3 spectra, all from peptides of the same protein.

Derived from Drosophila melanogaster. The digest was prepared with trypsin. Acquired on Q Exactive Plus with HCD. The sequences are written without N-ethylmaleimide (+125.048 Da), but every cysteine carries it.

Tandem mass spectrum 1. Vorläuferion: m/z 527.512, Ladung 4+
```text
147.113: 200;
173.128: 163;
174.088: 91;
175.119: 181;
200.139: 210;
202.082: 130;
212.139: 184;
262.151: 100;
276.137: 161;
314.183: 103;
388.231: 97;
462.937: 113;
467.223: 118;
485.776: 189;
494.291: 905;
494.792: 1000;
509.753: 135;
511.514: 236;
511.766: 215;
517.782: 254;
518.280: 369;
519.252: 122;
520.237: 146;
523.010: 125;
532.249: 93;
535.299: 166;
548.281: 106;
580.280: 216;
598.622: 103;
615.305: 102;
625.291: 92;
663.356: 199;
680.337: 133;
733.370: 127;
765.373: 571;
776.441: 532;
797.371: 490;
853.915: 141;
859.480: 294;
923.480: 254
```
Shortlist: {"AKNSISM(+15.99)SIHLNKM(+15.99)EESR": "99%"}
Peak assignments:
mz,ion
175.12,y1
200.14,b2
262.15,y2
314.18,b3
509.75,y17⁴⁺
511.51,prec-CH4SO⁴⁺
511.77,prec-CH4SO⁴⁺ isotope
520.24,y4
523.01,prec-H2O⁴⁺
548.28,y9-CH4SO²⁺
580.28,y9²⁺
598.62,y15³⁺
680.34,y11²⁺
765.37,y13-CH4SO²⁺
797.37,y13²⁺
853.92,y14²⁺
Likely also present: KM(+15.99)LQFVNR, charge 2, m/z 526.29; its peaks: b2 276.14, y3 388.23, y4 535.30, y5 663.36, y6 776.44, y7 923.48

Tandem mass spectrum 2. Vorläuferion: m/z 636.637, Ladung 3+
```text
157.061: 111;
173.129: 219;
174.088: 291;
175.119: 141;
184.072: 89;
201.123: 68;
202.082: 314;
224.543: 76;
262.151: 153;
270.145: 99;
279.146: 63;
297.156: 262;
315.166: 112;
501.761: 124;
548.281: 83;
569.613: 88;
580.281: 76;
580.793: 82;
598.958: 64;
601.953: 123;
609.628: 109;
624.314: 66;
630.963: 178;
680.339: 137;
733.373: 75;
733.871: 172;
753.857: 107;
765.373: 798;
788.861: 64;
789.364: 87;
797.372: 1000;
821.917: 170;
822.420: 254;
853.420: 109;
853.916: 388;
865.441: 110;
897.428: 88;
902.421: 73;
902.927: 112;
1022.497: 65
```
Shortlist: {"NSISM(+15.99)SIHLNKM(+15.99)EESR": "99%"}
Peak assignments:
mz,ion
173.13,SI-CO internal
174.09,a2
175.12,y1
184.07,b2-H2O
201.12,SI internal
202.08,b2
262.15,y2
297.16,b3-H2O
315.17,b3
548.28,y9-CH4SO²⁺
569.61,y14³⁺
580.28,y9²⁺
630.96,prec-NH3³⁺
680.34,y11²⁺
753.86,y12²⁺
765.37,y13-CH4SO²⁺
788.86,y13-NH3²⁺
789.36,y13-NH3²⁺ isotope
797.37,y13²⁺
821.92,y14-CH4SO²⁺
822.42,y14-CH4SO²⁺ isotope
853.92,y14²⁺
897.43,y15²⁺
1022.50,y8

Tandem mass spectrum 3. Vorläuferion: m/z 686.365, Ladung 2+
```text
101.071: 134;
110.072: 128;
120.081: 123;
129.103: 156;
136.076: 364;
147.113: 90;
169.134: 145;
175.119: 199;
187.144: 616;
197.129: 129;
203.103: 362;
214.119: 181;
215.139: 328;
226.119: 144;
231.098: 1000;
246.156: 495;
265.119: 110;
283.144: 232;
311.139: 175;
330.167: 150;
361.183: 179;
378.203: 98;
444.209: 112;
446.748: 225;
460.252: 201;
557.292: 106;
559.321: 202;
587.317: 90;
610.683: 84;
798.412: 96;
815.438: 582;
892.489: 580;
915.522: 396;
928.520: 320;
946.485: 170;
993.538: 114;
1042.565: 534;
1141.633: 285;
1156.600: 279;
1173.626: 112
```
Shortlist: {"TEVNLQQVVDAR": "99%"}
Peak assignments:
mz,ion
101.07,imm Q
175.12,y1
203.10,a2
214.12,VN internal
231.10,b2
246.16,y2
330.17,b3
361.18,y3
444.21,b4
460.25,y4
557.29,b5
559.32,y5
798.41,y7-NH3
815.44,y7
928.52,y8
993.54,b9-H2O
1042.57,y9
1141.63,y10

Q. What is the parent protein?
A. Microtubule dependent motor protein (Klp61F, Q0PQ31).

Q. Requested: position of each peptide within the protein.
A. AKNSISMSIHLNKMEESR (741-758), NSISMSIHLNKMEESR (743-758), TEVNLQQVVDAR (858-869).

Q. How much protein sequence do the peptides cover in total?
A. The peptides cover 30 of the 1066 residues, i.e. 3%.